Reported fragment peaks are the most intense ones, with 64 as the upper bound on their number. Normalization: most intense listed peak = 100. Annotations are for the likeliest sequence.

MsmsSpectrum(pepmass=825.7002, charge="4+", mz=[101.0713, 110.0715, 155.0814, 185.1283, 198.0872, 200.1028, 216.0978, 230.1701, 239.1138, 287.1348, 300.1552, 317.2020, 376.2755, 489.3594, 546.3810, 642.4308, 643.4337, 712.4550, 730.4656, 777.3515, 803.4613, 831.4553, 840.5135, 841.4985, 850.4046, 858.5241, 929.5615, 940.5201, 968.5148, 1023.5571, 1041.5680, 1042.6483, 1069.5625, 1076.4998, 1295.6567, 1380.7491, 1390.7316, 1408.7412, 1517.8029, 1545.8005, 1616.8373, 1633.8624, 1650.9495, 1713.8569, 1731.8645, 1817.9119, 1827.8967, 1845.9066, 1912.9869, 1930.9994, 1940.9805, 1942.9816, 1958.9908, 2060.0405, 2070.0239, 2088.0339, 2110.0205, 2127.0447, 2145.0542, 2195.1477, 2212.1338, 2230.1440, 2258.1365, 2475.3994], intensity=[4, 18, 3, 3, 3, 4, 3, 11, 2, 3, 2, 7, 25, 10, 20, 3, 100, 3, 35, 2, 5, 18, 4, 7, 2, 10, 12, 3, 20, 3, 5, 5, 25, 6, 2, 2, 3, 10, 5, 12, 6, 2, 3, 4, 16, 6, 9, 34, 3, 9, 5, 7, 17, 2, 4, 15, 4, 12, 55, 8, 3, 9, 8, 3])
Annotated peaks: 376.2755 [y1 +K[TMT6plex]]; 489.3594 [y2 +L]; 546.3810 [y3 +G]; 643.4337 [y4 +P]; 730.4656 [y5 +S]; 858.5241 [y6 +Q]; 929.5615 [y7 +A]; 1042.6483 [y8 +L]; 317.2020 [b1 +[TMT6plex]-S]; 831.4553 [b7]; 968.5148 [b8 +H]; 1069.5625 [b9 +T]; 1295.6567 [b11 +PE]; 1408.7412 [b12 +L]; 1545.8005 [b13 +H]; 1616.8373 [b14 +A]; 1731.8645 [b15 +D]; 1845.9066 [b16 +N]; 1958.9908 [b17 +L]; 2088.0339 [b18 +E]; 2145.0542 [b19 +G]; 2258.1365 [b20 +I]; 712.4550 [y5-H2O]; 840.5135 [y6-H2O]; 841.4985 [y6-NH3]; 1390.7316 [b12-H2O]; 1713.8569 [b15-H2O]; 1827.8967 [b16-H2O]; 1940.9805 [b17-H2O]; 2070.0239 [b18-H2O]; 2127.0447 [b19-H2O]; 803.4613 [a7]; 940.5201 [a8]; 1041.5680 [a9]; 1380.7491 [a12]; 1517.8029 [a13]; 1817.9119 [a16]; 1930.9994 [a17]; 2060.0405 [a18]; 2230.1440 [a20]; 155.0814 [int. PG]; 185.1283 [int. LA]; 198.0872 [int. QS-H2O]; 200.1028 [int. AQ]; 216.0978 [int. QS]; 239.1138 [int. HT]; 287.1348 [int. AQS]; 300.1552 [int. LEG]; 101.0713 [Imm-Q]; 110.0715 [Imm-H]; 230.1701 [intact tag]
Candidate peptides:
1) [TMT6plex]-SPFGGGVHTPELHADNLEGILAQSPGLK[TMT6plex]: 0.99
Mods: a TMT 6/10/11-plex tag on the N-terminus and a TMT 6/10/11-plex tag on K28
Molecular formula: C142[13C]8H237N37[15N]2O44
Theoretical neutral mass: 3298.7716 Da
Precursor mass error: +0.0 ppm
Explained intensity: 93%
Bonds covered: 21 of 27
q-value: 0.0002
Measured neutral mass: 3298.772 Da
Stretches of unproven order: P2-V7, P10-E11

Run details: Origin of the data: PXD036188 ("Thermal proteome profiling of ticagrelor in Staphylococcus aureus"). Organism of origin: Staphylococcus aureus. The sample: tmt mix: ticagrelor doses and temperatures (2D thermal proteome profiling). The peptides result from digestion with trypsin. Mass spectrometer: Q Exactive.